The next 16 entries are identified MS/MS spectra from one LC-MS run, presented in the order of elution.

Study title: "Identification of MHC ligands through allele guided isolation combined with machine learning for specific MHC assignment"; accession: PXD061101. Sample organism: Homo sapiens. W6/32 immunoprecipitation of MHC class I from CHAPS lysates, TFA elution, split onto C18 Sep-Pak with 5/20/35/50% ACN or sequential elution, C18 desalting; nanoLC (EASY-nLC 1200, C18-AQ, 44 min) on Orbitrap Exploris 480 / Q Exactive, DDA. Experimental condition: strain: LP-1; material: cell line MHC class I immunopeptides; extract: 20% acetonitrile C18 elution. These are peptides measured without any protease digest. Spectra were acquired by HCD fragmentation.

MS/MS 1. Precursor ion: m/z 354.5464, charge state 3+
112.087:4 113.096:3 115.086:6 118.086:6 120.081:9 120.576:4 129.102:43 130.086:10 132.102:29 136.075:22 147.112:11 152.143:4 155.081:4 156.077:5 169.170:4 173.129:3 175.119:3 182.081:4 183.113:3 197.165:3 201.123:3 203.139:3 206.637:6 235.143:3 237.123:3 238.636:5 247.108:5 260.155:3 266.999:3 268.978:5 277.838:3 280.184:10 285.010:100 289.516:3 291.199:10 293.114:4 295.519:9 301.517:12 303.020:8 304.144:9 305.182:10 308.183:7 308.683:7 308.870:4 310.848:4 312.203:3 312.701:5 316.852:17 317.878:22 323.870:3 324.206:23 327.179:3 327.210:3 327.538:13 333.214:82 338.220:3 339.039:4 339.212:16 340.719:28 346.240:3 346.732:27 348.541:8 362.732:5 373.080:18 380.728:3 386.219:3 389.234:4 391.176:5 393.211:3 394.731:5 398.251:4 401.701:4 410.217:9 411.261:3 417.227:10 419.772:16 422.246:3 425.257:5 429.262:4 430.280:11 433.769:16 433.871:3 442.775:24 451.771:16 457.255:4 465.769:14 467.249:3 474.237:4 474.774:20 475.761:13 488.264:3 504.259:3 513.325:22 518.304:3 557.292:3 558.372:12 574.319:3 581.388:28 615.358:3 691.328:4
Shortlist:
* M(+15.99)RSLKRAAL - highly likely
Modifications: oxidation on M1
Explained intensity: 20%
Species: Homo sapiens
Peak annotations: R-NH3 immonium at 112.087 | y1 at 132.102 | y2 at 203.139 | b2 at 304.144 | b3-CH4SO at 327.179 | precursor-CH4SO+++ at 333.214 | precursor-H2O+++ at 348.541 | b6-NH3++ at 386.219 | b3 at 391.176 | b6++ at 394.731 | y4 at 430.280 | b8-NH3++ at 457.255 | b8++ at 465.769 | b4 at 504.259 | y5 at 558.372

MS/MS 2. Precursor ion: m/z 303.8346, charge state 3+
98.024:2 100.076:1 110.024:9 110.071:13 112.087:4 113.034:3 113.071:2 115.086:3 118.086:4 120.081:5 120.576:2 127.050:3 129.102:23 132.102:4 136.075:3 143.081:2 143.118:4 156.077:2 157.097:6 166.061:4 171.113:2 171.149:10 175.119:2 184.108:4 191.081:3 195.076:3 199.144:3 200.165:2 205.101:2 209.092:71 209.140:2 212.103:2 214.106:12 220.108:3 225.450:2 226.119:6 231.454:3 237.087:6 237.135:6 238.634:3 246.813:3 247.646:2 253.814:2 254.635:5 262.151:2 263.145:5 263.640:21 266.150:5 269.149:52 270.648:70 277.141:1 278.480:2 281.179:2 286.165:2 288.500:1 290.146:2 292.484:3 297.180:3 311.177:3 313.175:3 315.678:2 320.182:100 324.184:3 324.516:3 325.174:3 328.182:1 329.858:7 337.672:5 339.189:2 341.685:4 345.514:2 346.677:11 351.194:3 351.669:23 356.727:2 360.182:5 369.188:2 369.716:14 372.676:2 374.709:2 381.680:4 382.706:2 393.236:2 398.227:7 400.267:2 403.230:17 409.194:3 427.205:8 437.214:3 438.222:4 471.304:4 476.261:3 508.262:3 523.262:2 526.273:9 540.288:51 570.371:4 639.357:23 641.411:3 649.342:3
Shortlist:
* NGVVHRDL - almost certain
Modifications: none
Explained intensity: 41%
Species: Homo sapiens
Peak annotations: H immonium at 110.071 | R-NH3 immonium at 112.087 | y1 at 132.102 | y6+++ at 246.813 | y4++ at 270.648 | y5-H2O++ at 311.177 | y5++ at 320.182 | y6++ at 369.716 | int(VHR) at 393.236 | y7++ at 398.227 | y3 at 403.230 | int(HRD) at 409.194 | int(VHRD) at 508.262 | y4-NH3 at 523.262 | y4 at 540.288 | y5 at 639.357

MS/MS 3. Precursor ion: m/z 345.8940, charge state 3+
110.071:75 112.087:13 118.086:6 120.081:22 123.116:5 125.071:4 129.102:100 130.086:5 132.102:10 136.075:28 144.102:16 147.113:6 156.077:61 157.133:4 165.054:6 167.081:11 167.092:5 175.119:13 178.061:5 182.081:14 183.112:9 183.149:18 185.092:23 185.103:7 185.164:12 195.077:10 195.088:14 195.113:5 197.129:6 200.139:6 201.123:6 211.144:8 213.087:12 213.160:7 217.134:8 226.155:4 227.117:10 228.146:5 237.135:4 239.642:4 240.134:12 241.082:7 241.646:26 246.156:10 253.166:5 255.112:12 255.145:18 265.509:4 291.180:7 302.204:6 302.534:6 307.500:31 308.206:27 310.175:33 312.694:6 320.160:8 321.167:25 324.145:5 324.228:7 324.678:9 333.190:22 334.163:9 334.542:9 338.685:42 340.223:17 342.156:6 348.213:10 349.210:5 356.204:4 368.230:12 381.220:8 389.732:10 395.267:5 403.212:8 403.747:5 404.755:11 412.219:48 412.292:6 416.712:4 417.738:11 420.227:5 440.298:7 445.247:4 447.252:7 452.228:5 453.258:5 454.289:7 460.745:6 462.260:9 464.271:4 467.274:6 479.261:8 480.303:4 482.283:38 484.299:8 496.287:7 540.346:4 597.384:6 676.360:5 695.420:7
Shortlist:
* KVLAKQLVH - almost certain
Modifications: none
Explained intensity: 21%
Species: Homo sapiens
Peak annotations: H immonium at 110.071 | y1 at 156.077 | b2-NH3 at 211.144 | y2-H2O at 237.135 | y4-NH3++ at 240.134 | y2 at 255.145 | y5++ at 312.694 | b3-NH3 at 324.228 | y6++ at 348.213 | y3 at 368.230 | b4-NH3 at 395.267 | y7++ at 404.755 | b4 at 412.292 | y8++ at 454.289 | y4-NH3 at 479.261 | y4 at 496.287 | y6 at 695.420

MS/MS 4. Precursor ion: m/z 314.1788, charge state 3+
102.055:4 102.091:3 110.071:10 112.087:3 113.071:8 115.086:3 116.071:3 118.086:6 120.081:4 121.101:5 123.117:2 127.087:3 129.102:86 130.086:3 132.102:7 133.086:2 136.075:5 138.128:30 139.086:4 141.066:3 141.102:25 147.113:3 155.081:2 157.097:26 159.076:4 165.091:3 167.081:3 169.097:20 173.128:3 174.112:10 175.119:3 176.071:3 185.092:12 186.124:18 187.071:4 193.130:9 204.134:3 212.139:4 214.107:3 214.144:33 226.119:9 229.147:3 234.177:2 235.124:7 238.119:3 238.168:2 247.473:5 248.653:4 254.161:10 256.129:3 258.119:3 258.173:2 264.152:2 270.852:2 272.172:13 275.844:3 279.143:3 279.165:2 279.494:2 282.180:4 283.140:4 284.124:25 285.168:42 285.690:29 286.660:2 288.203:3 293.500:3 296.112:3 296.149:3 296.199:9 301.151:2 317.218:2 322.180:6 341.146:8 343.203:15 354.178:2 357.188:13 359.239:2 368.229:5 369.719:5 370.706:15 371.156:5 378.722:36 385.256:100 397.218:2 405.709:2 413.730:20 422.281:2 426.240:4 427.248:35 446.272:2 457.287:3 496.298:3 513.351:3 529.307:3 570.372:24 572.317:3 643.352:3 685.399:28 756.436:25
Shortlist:
* SPADGKPRL - almost certain
Modifications: none
Explained intensity: 47%
Species: Homo sapiens
Peak annotations: R-NH3 immonium at 112.087 | y1 at 132.102 | a2 at 157.097 | b2-H2O at 167.081 | b2 at 185.092 | y3++ at 193.130 | b3-H2O at 238.119 | b3 at 256.129 | int(PAD) at 284.124 | y8+++ at 285.168 | y5++ at 285.690 | y2 at 288.203 | int(DGK) at 301.151 | int(PADG) at 341.146 | y6++ at 343.203 | y3-NH3 at 368.229 | y7-H2O++ at 369.719 | b4 at 371.156 | y7++ at 378.722 | y3 at 385.256 | y8++ at 427.248 | y4 at 513.351 | y5 at 570.372 | y6 at 685.399 | y7 at 756.436

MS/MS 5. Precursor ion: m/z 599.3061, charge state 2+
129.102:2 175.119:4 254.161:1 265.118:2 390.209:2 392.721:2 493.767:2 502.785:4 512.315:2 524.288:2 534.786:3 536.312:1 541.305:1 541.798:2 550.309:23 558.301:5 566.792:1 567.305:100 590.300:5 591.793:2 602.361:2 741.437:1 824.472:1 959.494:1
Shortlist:
* EYM(+15.99)RVISQR - highly likely
Modifications: oxidation on M3
Explained intensity: 72%
Species: Homo sapiens
Peak annotations: y1 at 175.119 | a2 at 265.118 | y3 at 390.209 | y8-CH4SO++ at 502.785 | y8++ at 534.786 | precursor-CH4SO++ at 567.305 | precursor-H2O++ at 590.300 | y5 at 602.361 | y6-NH3 at 741.437 | b8-CH4SO at 959.494

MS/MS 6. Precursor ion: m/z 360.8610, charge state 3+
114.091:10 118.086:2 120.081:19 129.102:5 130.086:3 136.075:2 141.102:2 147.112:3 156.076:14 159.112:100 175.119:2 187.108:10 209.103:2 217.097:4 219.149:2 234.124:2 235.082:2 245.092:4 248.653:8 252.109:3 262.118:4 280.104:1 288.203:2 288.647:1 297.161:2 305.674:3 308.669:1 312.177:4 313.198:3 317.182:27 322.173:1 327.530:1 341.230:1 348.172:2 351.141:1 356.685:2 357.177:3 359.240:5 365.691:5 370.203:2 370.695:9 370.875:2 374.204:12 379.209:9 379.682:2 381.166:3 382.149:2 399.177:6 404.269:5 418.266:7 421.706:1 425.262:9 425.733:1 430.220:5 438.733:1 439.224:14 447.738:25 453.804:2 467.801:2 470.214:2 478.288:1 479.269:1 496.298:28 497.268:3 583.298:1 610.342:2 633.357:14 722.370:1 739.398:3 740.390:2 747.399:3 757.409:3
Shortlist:
* SVFNHAIRH - almost certain
Modifications: none
Explained intensity: 70%
Species: Homo sapiens
Peak annotations: F immonium at 120.081 | y1 at 156.076 | a2 at 159.112 | b2 at 187.108 | int(HA) at 209.103 | int(FN-CO) at 234.124 | y4++ at 248.653 | int(NH) at 252.109 | int(FN) at 262.118 | y5-NH3++ at 308.669 | y2 at 312.177 | y5++ at 317.182 | int(AIR) at 341.230 | y6-NH3++ at 365.691 | y6++ at 374.204 | int(FNH) at 399.177 | y3 at 425.262 | y7-NH3++ at 439.224 | y7++ at 447.738 | int(FNHA) at 470.214 | y4-H2O at 478.288 | y4-NH3 at 479.269 | y4 at 496.298 | y8++ at 497.268 | y5 at 633.357 | y6 at 747.399

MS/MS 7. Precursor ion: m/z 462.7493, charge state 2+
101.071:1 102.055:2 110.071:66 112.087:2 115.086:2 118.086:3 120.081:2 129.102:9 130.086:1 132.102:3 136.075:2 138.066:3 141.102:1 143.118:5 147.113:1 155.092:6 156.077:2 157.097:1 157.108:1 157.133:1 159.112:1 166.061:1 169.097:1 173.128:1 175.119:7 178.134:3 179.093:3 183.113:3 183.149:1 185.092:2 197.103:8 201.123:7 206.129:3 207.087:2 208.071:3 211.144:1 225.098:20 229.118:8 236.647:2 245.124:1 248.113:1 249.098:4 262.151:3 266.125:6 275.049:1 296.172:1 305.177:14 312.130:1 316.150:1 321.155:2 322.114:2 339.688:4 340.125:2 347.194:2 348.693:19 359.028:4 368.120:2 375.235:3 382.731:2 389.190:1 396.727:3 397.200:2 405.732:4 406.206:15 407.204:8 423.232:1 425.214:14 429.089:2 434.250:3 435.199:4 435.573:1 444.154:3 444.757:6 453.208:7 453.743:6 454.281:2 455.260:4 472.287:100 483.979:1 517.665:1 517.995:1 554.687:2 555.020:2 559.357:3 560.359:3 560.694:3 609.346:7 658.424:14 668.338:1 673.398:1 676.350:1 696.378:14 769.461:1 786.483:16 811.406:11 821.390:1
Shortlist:
* LDSHPLSR - almost certain
Modifications: none
Explained intensity: 67%
Species: Homo sapiens
Peak annotations: H immonium at 110.071 | R-NH3 immonium at 112.087 | y1-H2O at 157.108 | y1 at 175.119 | int(PL-CO) at 183.149 | int(SH-CO) at 197.103 | a2 at 201.123 | int(SH-H2O) at 207.087 | int(PL) at 211.144 | int(SH) at 225.098 | b2 at 229.118 | y4++ at 236.647 | y2-NH3 at 245.124 | y2 at 262.151 | y5-H2O++ at 296.172 | y5++ at 305.177 | b3 at 316.150 | int(DSH-H2O) at 322.114 | y6-H2O++ at 339.688 | int(DSH) at 340.125 | y6++ at 348.693 | y3 at 375.235 | y7-H2O++ at 397.200 | y7++ at 406.206 | a4 at 425.214 | b4-H2O at 435.199 | b4 at 453.208 | precursor-H2O++ at 453.743 | y4-H2O at 454.281 | y4-NH3 at 455.260 | y4 at 472.287 | y5 at 609.346 | y6 at 696.378 | y7 at 811.406

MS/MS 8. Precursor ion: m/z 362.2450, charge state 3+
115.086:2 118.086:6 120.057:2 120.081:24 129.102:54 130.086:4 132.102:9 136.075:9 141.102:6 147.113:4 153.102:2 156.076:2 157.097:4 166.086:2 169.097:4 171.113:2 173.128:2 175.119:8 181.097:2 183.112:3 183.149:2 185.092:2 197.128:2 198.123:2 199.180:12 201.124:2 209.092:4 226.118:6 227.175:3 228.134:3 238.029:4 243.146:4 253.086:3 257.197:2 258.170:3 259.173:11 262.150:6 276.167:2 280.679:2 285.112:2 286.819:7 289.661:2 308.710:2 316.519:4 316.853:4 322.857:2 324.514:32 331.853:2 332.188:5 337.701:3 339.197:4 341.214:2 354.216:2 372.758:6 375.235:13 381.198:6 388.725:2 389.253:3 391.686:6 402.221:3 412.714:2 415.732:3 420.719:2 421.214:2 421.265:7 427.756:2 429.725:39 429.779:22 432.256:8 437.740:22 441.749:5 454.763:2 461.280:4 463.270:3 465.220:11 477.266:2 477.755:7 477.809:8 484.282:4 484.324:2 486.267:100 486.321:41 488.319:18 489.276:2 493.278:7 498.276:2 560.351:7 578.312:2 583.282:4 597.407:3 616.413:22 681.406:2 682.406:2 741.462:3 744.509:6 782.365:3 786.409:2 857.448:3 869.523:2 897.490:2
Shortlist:
* ILNKKLLSR - almost certain
Modifications: none
Explained intensity: 25%
Species: Homo sapiens
Peak annotations: y1 at 175.119 | a2 at 199.180 | b2 at 227.175 | y2 at 262.150 | y5++ at 308.710 | b3 at 341.214 | y6++ at 372.758 | y3 at 375.235 | y7-NH3++ at 421.265 | y7++ at 429.779 | y8-NH3++ at 477.809 | int(LNKK) at 484.324 | y8++ at 486.321 | y4 at 488.319 | b5 at 597.407 | y5 at 616.413 | y6 at 744.509

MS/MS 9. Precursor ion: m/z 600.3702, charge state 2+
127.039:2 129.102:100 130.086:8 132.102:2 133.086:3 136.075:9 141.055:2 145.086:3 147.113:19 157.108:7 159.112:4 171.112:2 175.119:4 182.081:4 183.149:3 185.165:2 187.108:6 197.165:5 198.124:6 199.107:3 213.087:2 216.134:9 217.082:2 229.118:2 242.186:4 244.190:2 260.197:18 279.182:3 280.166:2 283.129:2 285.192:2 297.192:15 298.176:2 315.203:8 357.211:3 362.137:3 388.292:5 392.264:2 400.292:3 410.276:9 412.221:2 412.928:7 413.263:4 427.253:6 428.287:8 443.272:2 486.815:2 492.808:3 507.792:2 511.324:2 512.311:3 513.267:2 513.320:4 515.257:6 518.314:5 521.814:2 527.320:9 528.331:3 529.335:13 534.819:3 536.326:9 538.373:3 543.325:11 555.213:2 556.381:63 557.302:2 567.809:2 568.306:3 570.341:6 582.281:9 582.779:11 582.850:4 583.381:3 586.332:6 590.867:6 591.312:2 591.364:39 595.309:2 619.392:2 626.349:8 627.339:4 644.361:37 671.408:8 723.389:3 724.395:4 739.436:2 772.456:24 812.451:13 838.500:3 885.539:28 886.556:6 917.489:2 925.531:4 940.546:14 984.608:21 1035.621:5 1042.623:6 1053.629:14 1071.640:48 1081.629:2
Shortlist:
* KSVLTDPAKLK - almost certain
Modifications: none
Explained intensity: 73%
Species: Homo sapiens
Peak annotations: y1-H2O at 129.102 | y1-NH3 at 130.086 | y1 at 147.113 | int(SV-CO) at 159.112 | int(SV) at 187.108 | b2-H2O at 198.124 | b2-NH3 at 199.107 | int(DP) at 213.087 | b2 at 216.134 | int(TD) at 217.082 | y2-H2O at 242.186 | y2 at 260.197 | b3-H2O at 297.192 | b3-NH3 at 298.176 | b3 at 315.203 | y3 at 388.292 | a4 at 400.292 | b4-H2O at 410.276 | int(DPAK) at 412.221 | b4 at 428.287 | y8++ at 443.272 | y9++ at 492.808 | b5-H2O at 511.324 | b5-NH3 at 512.311 | b10-H2O++ at 518.314 | b10++ at 527.320 | b5 at 529.335 | y10++ at 536.326 | y5 at 556.381 | precursor-H2O++ at 591.364 | b6-H2O at 626.349 | b6-NH3 at 627.339 | b6 at 644.361 | y6 at 671.408 | y7 at 772.456 | b8 at 812.451 | y8 at 885.539 | b9 at 940.546 | y9 at 984.608 | b10-H2O at 1035.621 | b10 at 1053.629 | y10 at 1071.640

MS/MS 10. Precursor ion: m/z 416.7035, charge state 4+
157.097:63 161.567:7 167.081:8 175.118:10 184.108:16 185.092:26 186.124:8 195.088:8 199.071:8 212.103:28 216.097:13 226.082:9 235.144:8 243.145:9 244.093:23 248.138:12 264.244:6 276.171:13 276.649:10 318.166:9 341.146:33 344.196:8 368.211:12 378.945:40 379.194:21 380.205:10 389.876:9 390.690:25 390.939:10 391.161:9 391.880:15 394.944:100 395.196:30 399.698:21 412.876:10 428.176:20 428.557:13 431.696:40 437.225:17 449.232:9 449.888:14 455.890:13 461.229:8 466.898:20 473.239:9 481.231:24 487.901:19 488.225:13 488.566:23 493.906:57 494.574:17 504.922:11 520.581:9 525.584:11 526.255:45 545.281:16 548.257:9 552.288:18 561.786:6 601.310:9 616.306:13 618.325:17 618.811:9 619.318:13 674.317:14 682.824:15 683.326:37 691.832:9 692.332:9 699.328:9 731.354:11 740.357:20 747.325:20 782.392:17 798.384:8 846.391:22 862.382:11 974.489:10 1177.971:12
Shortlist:
* SPNEFKVYM(+15.99)GHGGKP - almost certain
Modifications: oxidation on M9
Explained intensity: 52%
Species: Homo sapiens
Peak annotations: a2 at 157.097 | b2-H2O at 167.081 | b2 at 185.092 | int(GGK) at 243.145 | y5++ at 248.138 | y6++ at 276.649 | int(PNE) at 341.146 | int(HGGK) at 380.205 | int(NEF) at 391.161 | y14++++ at 394.944 | y14++++ isotope at 395.196 | y8-CH4SO++ at 399.698 | y11+++ at 412.876 | b4 at 428.176 | y8++ at 431.696 | y9-CH4SO++ at 449.232 | y12+++ at 455.890 | y9++ at 481.231 | y13+++ at 493.906 | y14+++ at 526.255 | y10++ at 545.281 | y6 at 552.288 | int(PNEFK) at 616.306 | y11++ at 618.811 | y11++ isotope at 619.318 | y12++ at 683.326 | y7 at 699.328 | y13-H2O++ at 731.354 | y13++ at 740.357 | y8-CH4SO at 798.384 | y8 at 862.382

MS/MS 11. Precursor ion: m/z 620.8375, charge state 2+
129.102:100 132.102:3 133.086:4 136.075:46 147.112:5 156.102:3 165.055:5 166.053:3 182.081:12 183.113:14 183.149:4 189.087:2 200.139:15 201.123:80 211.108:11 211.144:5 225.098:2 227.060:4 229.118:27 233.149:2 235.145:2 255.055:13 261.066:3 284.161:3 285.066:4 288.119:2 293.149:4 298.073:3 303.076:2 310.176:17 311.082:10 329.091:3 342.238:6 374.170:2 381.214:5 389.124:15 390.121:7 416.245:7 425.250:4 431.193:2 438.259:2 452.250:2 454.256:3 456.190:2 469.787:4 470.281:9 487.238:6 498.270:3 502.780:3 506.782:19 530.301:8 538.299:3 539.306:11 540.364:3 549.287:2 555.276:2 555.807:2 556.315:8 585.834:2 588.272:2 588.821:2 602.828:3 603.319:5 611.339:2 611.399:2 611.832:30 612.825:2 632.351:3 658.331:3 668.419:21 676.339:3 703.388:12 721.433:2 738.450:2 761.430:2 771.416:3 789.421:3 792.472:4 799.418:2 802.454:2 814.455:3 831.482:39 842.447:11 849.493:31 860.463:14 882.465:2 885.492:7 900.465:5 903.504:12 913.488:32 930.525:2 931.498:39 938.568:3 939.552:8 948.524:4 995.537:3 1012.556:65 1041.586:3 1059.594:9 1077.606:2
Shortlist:
* EVYGARLAAKY - almost certain
Modifications: none
Explained intensity: 55%
Species: Homo sapiens
Peak annotations: Y immonium at 136.075 | y1 at 182.081 | int(AK) at 200.139 | a2 at 201.123 | b2-H2O at 211.108 | b2 at 229.118 | y2-NH3 at 293.149 | y2 at 310.176 | b3-H2O at 374.170 | y3 at 381.214 | y8++ at 425.250 | b4-H2O at 431.193 | y4 at 452.250 | y9-NH3++ at 498.270 | y9++ at 506.782 | b10++ at 530.301 | y10++ at 556.315 | precursor-H2O++ at 611.832 | b6-H2O at 658.331 | b6 at 676.339 | y6 at 721.433 | a7 at 761.430 | b7-H2O at 771.416 | b7 at 789.421 | y7 at 792.472 | b8-H2O at 842.447 | y8 at 849.493 | b8 at 860.463 | a9 at 903.504 | b9-H2O at 913.488 | b9 at 931.498 | y9-NH3 at 995.537 | y9 at 1012.556 | b10-H2O at 1041.586 | b10 at 1059.594

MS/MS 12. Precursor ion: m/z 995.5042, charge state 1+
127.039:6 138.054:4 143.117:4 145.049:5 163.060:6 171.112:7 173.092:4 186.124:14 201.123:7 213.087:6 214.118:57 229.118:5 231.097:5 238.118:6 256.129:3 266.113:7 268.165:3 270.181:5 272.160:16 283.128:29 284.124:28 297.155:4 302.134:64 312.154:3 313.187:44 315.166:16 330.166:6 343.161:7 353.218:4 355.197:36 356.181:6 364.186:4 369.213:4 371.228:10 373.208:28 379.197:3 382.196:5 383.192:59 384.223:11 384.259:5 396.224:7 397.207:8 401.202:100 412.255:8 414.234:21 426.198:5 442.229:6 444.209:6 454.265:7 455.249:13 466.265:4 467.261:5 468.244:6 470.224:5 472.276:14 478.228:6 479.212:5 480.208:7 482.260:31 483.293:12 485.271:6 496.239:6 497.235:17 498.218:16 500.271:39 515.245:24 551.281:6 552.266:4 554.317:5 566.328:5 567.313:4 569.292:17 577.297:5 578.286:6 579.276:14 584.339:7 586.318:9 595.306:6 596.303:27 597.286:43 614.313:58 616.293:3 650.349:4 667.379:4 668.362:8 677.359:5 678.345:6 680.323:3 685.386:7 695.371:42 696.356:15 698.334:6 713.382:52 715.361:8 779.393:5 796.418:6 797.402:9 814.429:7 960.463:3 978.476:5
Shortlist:
* ETAVVNVTY - almost certain
Modifications: none
Explained intensity: 68%
Peak annotations: int(AV-CO) at 143.117 | int(AV) at 171.112 | int(TA) at 173.092 | int(VN-CO) at 186.124 | int(VT) at 201.123 | int(VN) at 214.118 | b2 at 231.097 | int(AVV) at 270.181 | int(TAV) at 272.160 | y2 at 283.128 | int(NVT-H2O) at 297.155 | b3 at 302.134 | int(VVN) at 313.187 | int(NVT) at 315.166 | y3-H2O at 364.186 | int(TAVV) at 371.228 | a4 at 373.208 | y3 at 382.196 | b4-H2O at 383.192 | int(AVVN) at 384.223 | b4 at 401.202 | int(VVNV) at 412.255 | int(VNVT) at 414.234 | a5 at 472.276 | y4-H2O at 478.228 | y4-NH3 at 479.212 | b5-H2O at 482.260 | y4 at 496.239 | b5 at 500.271 | y5-H2O at 577.297 | y5-NH3 at 578.286 | a6 at 586.318 | y5 at 595.306 | b6-H2O at 596.303 | b6-NH3 at 597.286 | b6 at 614.313 | a7 at 685.386 | b7-H2O at 695.371 | b7-NH3 at 696.356 | b7 at 713.382 | b8-H2O at 796.418 | b8-NH3 at 797.402 | b8 at 814.429 | precursor-NH3 at 978.476

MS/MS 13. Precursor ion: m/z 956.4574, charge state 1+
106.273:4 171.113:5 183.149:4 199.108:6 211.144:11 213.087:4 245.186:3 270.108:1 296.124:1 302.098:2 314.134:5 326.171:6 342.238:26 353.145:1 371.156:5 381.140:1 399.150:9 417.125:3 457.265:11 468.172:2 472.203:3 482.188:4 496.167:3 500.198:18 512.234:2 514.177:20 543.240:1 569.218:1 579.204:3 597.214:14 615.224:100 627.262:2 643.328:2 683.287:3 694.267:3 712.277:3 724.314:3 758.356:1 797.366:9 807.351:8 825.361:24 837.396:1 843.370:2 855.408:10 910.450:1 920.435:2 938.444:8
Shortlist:
* TPDGEDPLL - almost certain
Modifications: none
Explained intensity: 92%
Species: Homo sapiens
Peak annotations: a2 at 171.113 | int(PL-CO) at 183.149 | b2 at 199.108 | int(PL) at 211.144 | int(PD) at 213.087 | y2 at 245.186 | int(PDG) at 270.108 | int(DGE) at 302.098 | b3 at 314.134 | int(DPL) at 326.171 | y3 at 342.238 | b4-H2O at 353.145 | b4 at 371.156 | int(PDGE) at 399.150 | int(DGED) at 417.125 | y4 at 457.265 | a5 at 472.203 | b5-H2O at 482.188 | b5 at 500.198 | int(PDGED) at 514.177 | b6-H2O at 597.214 | b6 at 615.224 | y6 at 643.328 | b7-H2O at 694.267 | b7 at 712.277 | y7 at 758.356 | a8 at 797.366 | b8-H2O at 807.351 | b8 at 825.361 | y8-H2O at 837.396 | y8 at 855.408 | precursor-H2O at 938.444

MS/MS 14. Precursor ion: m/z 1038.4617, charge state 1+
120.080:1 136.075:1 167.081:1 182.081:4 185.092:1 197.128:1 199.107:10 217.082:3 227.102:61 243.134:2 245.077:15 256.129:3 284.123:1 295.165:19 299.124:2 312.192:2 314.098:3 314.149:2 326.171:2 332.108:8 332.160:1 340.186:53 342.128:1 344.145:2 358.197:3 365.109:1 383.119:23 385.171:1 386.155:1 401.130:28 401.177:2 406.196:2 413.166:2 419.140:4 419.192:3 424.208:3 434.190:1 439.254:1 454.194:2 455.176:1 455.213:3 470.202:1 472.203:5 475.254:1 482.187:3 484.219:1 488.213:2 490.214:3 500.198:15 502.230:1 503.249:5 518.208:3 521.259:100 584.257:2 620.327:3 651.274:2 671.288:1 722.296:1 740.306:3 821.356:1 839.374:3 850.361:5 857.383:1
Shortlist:
* DESSVPELY - almost certain
Modifications: none
Explained intensity: 79%
Species: Homo sapiens
Peak annotations: Y immonium at 136.075 | y1 at 182.081 | int(VP) at 197.128 | int(PE-CO) at 199.107 | a2 at 217.082 | int(PE) at 227.102 | int(EL) at 243.134 | b2 at 245.077 | y2 at 295.165 | int(VPE) at 326.171 | b3 at 332.108 | int(PEL) at 340.186 | b4-H2O at 401.130 | y3-H2O at 406.196 | b4 at 419.140 | y3 at 424.208 | int(VPEL) at 439.254 | a5 at 490.214 | b5-H2O at 500.198 | y4-H2O at 503.249 | b5 at 518.208 | y4 at 521.259 | y5 at 620.327 | b8-H2O at 839.374 | b8 at 857.383

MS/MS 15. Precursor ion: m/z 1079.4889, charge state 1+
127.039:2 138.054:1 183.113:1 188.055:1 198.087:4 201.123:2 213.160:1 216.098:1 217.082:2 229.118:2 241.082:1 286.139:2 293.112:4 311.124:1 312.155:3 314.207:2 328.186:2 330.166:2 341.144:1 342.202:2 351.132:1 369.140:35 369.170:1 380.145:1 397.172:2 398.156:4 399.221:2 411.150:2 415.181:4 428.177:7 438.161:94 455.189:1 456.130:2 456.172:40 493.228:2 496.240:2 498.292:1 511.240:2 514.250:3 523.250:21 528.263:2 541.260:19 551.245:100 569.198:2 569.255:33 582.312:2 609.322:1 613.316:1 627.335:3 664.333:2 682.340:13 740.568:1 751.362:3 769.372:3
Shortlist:
* (-17.03)-QEQSIISEY - almost certain
Modifications: cyclisation to pyroglutamate on the N-terminus
Explained intensity: 86%
Species: Homo sapiens
Peak annotations: int(SI-H2O) at 183.113 | int(QS-H2O) at 198.087 | int(SI) at 201.123 | int(QS) at 216.098 | int(SE) at 217.082 | b2 at 241.082 | y2-H2O at 293.112 | y2 at 311.124 | int(ISE-H2O) at 312.155 | int(SII) at 314.207 | int(ISE) at 330.166 | a3 at 341.144 | b3 at 369.140 | y3-H2O at 380.145 | y3 at 398.156 | a4 at 428.177 | b4-H2O at 438.161 | b4 at 456.172 | y4-H2O at 493.228 | y4 at 511.240 | a5 at 541.260 | b5-H2O at 551.245 | b5 at 569.255 | b6-H2O at 664.333 | b6 at 682.340 | b7-H2O at 751.362 | b7 at 769.372

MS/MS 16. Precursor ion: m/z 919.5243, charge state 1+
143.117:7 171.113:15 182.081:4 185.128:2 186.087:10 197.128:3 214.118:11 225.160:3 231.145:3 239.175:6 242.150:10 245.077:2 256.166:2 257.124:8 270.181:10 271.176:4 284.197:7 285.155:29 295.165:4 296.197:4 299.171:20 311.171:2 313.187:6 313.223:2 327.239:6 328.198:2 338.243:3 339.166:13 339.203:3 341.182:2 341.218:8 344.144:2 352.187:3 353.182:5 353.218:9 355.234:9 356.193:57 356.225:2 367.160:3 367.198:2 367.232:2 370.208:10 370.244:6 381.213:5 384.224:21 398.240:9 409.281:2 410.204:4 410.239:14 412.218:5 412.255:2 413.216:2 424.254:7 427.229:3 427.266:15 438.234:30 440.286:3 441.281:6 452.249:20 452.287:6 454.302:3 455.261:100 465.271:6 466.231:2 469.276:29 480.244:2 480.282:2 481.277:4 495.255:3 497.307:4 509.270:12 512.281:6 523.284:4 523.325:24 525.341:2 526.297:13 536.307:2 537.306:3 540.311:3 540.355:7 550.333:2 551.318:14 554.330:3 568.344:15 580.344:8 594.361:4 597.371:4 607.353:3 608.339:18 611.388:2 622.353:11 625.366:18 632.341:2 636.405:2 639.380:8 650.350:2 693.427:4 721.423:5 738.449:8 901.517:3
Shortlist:
* AVVNAIGLY - almost certain
Modifications: none
Explained intensity: 54%
Species: Homo sapiens
Peak annotations: a2 at 143.117 | b2 at 171.113 | y1 at 182.081 | int(AIG) at 242.150 | b3 at 270.181 | int(IGL) at 284.197 | int(VNA) at 285.155 | y2 at 295.165 | int(NAI) at 299.171 | int(VVN) at 313.187 | y3 at 352.187 | int(AIGL) at 355.234 | int(NAIG) at 356.193 | b4-NH3 at 367.198 | b4 at 384.224 | int(VNAI) at 398.240 | a5 at 427.266 | b5-NH3 at 438.234 | b5 at 455.261 | y4 at 465.271 | y5 at 536.307 | b6-H2O at 550.333 | b6-NH3 at 551.318 | b6 at 568.344 | a7 at 597.371 | b7-H2O at 607.353 | b7-NH3 at 608.339 | b7 at 625.366 | y6 at 650.350 | b8-NH3 at 721.423 | b8 at 738.449 | precursor-H2O at 901.517